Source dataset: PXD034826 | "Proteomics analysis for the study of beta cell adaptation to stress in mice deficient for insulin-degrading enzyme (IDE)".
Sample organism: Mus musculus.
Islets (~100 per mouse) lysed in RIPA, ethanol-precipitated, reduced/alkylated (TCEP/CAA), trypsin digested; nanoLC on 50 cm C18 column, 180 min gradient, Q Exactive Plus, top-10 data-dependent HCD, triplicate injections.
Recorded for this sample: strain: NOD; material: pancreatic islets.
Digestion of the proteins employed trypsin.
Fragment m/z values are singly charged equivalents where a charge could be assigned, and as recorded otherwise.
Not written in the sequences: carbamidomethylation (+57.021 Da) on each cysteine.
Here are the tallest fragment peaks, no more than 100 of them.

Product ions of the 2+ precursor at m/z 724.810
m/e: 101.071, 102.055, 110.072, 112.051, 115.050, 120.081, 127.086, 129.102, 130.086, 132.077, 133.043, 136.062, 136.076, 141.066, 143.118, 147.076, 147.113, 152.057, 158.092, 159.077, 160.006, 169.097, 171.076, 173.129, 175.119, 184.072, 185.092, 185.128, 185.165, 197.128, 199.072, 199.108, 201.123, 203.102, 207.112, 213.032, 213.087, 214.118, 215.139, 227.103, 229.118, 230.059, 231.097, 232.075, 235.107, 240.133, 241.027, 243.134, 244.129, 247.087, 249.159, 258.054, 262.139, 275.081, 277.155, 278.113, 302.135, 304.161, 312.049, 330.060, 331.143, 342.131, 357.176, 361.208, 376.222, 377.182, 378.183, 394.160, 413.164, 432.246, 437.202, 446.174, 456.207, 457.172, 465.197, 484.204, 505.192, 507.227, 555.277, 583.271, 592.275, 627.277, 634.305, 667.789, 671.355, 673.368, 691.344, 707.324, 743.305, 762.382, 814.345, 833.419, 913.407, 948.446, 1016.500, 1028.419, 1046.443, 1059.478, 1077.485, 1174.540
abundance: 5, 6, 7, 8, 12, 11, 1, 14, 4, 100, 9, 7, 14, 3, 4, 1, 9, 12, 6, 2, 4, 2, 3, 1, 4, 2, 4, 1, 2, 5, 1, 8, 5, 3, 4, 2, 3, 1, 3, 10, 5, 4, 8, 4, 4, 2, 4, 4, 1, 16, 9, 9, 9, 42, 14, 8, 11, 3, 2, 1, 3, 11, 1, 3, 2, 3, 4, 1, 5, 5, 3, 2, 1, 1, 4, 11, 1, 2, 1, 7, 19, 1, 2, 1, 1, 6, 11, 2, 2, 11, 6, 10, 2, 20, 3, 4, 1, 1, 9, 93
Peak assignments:
147.11 y1 +K
262.14 y2 +D
361.21 y3 +V
432.25 y4 +A
592.28 y5 +C
691.34 y6 +V
762.38 y7 +A
833.42 y8 +A
948.45 y9 +D
1077.49 y10 +E
1174.54 y11 +P
667.79 y12²⁺ +C
275.08 b2 +NC
129.10 y1-H2O
130.09 y1-NH3
244.13 y2-H2O
1059.48 y10-H2O
258.05 b2-NH3
247.09 a2
331.14 internal AVC
342.13 internal PED
357.18 internal DAAV
413.16 internal PEDA
446.17 internal CAVD
484.20 internal PEDAA
583.27 internal PEDAAV
102.06 imm(E)
133.04 imm(C(cam))
Possible peptides:
#1 NCPEDAAVCAVDK (0.99)
Modified residues: only the fixed ones; Elemental formula: C57H93N17O23S2; Bonds covered: 12 of 12; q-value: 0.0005; Protein match: Cation-independent mannose-6-phosphate receptor (Igf2r, Q07113); Observed mass: 1447.605 Da; Residues the ladder does not order: none